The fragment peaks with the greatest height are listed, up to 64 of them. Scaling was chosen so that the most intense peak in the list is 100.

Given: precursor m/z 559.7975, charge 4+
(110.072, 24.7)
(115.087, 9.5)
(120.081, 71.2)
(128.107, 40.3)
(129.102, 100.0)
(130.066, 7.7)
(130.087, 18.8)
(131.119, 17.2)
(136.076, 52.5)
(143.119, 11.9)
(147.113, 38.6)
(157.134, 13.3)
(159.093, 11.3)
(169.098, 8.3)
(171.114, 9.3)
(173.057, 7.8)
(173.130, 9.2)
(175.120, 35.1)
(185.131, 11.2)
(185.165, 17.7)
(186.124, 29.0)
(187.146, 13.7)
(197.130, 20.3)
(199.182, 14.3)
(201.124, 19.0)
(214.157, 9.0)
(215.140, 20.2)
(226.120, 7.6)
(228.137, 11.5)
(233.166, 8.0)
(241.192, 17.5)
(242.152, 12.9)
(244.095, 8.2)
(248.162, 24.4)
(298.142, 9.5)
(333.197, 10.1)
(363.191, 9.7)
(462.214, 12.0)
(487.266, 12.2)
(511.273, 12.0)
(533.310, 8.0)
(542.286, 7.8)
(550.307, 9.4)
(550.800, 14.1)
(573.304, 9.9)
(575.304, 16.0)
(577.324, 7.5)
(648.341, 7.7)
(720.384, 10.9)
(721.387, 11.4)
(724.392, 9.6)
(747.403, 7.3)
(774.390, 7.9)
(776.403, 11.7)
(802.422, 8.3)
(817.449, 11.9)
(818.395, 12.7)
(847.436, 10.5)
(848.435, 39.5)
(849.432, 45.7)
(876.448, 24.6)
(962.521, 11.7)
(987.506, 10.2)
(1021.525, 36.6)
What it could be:
1) [Acetyl]-AHGPGLEGGLVGKPAEFTIDTK | 40%
2) other | 60%
Precursor neutral mass: 2235.161 Da
Assigned peaks: {"y1-18": 129.102, "F immonium": 120.081, "y1": 147.113, "y9": 1021.525, "H immonium": 110.072, "y2": 248.162, "y1-17": 130.087, "b6": 575.304, "b9": 818.395, "y9^2": 511.273, "b5": 462.214, "GGL internal": 228.137, "y3": 363.191, "y6": 724.392, "PAE internal": 298.142, "EGG internal": 244.095, "b14-17^2": 648.341, "y5": 577.324}

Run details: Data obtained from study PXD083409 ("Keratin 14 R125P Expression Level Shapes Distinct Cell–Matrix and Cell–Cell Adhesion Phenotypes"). The biological source of the sample is Homo sapiens. Conditions of this sample: material: integrin adhesion complexes from keratinocytes; time: 72 h culture; extract: DTBP-crosslinked integrin adhesion complex isolation, in-gel trypsin digestion. Proteolysis: trypsin. Instrument of acquisition: Q Exactive HF.